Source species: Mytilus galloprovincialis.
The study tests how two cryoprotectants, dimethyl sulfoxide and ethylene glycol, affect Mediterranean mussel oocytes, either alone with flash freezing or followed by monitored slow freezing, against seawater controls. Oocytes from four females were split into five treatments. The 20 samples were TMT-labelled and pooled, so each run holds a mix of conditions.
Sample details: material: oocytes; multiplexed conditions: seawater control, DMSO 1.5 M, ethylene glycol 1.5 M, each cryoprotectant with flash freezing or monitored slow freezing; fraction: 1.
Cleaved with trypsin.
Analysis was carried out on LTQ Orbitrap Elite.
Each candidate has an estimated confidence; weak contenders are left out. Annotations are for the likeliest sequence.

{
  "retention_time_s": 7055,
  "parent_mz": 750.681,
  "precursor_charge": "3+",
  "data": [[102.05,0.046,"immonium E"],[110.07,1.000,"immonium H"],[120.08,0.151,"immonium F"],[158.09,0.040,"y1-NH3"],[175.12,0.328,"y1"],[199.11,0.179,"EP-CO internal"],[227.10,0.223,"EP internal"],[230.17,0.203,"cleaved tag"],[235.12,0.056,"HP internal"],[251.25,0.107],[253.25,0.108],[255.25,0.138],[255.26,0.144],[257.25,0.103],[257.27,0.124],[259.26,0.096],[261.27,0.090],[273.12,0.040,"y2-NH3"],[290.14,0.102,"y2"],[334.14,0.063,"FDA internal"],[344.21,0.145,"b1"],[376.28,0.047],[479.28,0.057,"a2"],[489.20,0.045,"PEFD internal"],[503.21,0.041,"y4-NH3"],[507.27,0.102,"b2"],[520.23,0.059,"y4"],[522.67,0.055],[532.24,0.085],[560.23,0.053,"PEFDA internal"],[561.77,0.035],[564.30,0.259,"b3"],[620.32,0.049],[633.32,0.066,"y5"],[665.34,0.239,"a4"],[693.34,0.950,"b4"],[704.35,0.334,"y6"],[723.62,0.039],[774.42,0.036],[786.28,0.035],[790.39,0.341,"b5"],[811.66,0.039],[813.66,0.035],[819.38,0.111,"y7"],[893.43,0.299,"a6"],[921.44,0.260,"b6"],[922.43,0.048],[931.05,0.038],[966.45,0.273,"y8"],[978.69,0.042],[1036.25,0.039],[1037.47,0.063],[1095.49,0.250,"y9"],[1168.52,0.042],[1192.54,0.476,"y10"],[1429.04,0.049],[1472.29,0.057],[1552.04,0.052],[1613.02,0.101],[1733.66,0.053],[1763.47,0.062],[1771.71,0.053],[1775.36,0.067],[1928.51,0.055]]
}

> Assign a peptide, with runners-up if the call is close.
[+229.1629]-NYGEPMHPEFDALTEDR, 99%